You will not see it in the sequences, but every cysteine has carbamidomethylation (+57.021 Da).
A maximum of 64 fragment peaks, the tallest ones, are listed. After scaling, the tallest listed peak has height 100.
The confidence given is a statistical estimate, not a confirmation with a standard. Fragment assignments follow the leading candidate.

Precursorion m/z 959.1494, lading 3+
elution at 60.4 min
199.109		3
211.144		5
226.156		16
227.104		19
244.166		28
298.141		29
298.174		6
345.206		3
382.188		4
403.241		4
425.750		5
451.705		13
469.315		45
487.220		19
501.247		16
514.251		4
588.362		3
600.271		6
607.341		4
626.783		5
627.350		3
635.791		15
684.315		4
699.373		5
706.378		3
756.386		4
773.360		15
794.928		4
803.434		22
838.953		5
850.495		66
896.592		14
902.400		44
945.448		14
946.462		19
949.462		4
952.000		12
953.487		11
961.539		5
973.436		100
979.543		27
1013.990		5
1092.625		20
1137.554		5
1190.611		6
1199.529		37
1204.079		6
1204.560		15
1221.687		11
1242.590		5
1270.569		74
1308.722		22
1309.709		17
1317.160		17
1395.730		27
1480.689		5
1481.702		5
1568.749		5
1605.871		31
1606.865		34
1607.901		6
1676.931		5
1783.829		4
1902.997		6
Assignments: 199.109 internal PE-CO | 211.144 internal PL | 226.156 y2-H2O | 227.104 internal PE | 244.166 y2 | 298.141 internal EAP | 382.188 internal PFH | 425.750 y7++ | 451.705 b8++ | 469.315 y4 | 487.220 b9++ | 501.247 b4 | 514.251 internal PLSSE | 600.271 b11++ | 607.341 internal PFHPK | 626.783 b12-H2O++ | 635.791 b12++ | 684.315 b13++ | 773.360 b7 | 794.928 y14-NH3++ | 803.434 y14++ | 838.953 y15++ | 850.495 y7 | 902.400 b8 | 945.448 a9 | 952.000 y17++ | 953.487 parent-NH3+++ | 961.539 y8-H2O | 973.436 b9 | 979.543 y8 | 1092.625 y9 | 1199.529 b11 | 1204.079 b22++ | 1221.687 y10 | 1270.569 b12 | 1395.730 y12 | 1480.689 b14 | 1481.702 b14 13C | 1605.871 y14 | 1606.865 y14 13C | 1676.931 y15 | 1783.829 b17 | 1902.997 y17
Possible identities:
1. TRQDGSQEAPEAPLSSELEPFHPKPK - high, 99%
Formula: C125H195N35O43 | Share of listed intensity explained: 83% | Residues the ladder does not order: T1-D4, G5-Q7, P10-E11, P20-H22, P23-K24, P25-K26

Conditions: Biological source: Homo sapiens. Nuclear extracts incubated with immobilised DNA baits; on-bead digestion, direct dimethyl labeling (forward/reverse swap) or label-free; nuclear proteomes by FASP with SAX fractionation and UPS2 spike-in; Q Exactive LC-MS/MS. Recorded for this sample: treatment: SP1 motif DNA; method: label-free; digestion: trypsin and LysC. The proteins were cleaved with trypsin. Precursors were fragmented using HCD.